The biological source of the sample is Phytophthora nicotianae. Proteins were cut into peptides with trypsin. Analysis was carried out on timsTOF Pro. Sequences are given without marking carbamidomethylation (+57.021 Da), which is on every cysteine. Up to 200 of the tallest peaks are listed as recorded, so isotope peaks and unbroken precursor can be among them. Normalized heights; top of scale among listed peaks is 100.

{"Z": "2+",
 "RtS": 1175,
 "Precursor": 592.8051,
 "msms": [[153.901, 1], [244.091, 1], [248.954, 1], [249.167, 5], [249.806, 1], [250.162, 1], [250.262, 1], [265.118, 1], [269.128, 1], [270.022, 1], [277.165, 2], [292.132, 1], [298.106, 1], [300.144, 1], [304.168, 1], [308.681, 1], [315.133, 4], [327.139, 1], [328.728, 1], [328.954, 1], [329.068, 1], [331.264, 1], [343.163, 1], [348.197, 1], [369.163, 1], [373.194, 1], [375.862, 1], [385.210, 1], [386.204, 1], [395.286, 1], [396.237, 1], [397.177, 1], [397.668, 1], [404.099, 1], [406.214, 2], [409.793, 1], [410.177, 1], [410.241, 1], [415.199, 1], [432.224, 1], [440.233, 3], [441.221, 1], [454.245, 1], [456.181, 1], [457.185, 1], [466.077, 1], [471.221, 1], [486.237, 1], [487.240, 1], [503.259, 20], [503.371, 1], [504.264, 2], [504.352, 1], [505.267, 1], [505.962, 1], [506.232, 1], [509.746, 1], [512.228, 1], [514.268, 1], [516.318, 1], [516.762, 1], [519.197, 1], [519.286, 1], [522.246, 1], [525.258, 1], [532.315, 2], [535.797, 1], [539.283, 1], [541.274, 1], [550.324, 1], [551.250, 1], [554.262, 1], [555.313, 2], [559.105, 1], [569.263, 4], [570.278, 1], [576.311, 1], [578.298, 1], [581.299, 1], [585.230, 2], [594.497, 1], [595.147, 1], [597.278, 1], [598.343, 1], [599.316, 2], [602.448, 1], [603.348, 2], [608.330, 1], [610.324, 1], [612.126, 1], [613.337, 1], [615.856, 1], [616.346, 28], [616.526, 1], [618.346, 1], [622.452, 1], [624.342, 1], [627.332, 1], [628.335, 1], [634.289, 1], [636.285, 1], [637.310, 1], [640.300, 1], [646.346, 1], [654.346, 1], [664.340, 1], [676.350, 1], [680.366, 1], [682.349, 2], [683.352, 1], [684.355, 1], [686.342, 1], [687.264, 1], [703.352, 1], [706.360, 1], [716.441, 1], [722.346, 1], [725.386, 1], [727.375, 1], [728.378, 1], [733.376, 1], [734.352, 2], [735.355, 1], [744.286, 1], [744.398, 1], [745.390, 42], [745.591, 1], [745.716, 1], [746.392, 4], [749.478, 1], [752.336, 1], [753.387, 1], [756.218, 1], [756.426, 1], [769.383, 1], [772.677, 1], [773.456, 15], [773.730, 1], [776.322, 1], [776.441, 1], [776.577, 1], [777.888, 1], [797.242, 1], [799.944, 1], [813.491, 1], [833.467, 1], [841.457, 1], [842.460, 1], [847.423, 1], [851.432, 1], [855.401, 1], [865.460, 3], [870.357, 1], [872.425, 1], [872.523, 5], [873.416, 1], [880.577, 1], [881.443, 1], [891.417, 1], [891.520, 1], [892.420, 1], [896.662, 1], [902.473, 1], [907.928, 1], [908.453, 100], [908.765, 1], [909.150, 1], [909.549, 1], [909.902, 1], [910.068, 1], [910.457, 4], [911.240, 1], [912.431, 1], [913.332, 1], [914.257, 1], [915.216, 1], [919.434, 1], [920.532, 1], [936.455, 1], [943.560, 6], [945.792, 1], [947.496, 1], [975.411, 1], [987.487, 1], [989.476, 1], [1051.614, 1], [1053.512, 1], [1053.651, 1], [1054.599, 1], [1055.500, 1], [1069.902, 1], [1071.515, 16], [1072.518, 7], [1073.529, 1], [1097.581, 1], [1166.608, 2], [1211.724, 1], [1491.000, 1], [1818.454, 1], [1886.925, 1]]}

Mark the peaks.
304.17 [y2 +ER], 432.22 [y3 +Q], 503.26 [y4 +A], 616.35 [y5 +L], 308.68 [y5 2+], 745.39 [y6 +E], 373.19 [y6 2+], 908.45 [y7 +Y], 1071.52 [y8 +Y], 569.26 [b4], 682.35 [b5 +L], 753.39 [b6 +A], 881.44 [b7 +Q], 415.20 [y3-NH3], 486.24 [y4-NH3], 598.34 [y5-H2O], 599.32 [y5-NH3], 727.38 [y6-H2O], 891.42 [y7-NH3], 1053.51 [y8-H2O], 551.25 [b4-H2O], 664.34 [b5-H2O], 456.18 [internal YYE], 457.19 [internal YYE iso1], 487.24 [y4-NH3 iso1], 504.26 [y4 iso1], 505.27 [y4 iso2], 683.35 [b5 iso1], 684.36 [b5 iso2], 728.38 [y6-H2O iso1], 746.39 [y6 iso1], 892.42 [y7-NH3 iso1], 1072.52 [y8 iso1], 1073.53 [y8 iso2]

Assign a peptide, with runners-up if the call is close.
IYYELAQER (confident, 99%)

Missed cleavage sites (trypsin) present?
Missed sites: 0.

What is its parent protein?
2-oxoglutarate dehydrogenase, mitochondrial (L914_16211, W2MLJ0), residues 932 to 940 (shared; other genes: 1).

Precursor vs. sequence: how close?
A theoretical m/z of 592.8009 puts the error at +7.0 ppm.

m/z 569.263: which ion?
The ion observed at m/z 569.263 is b4. It represents the first 4 residues (IYYE), charge 1+.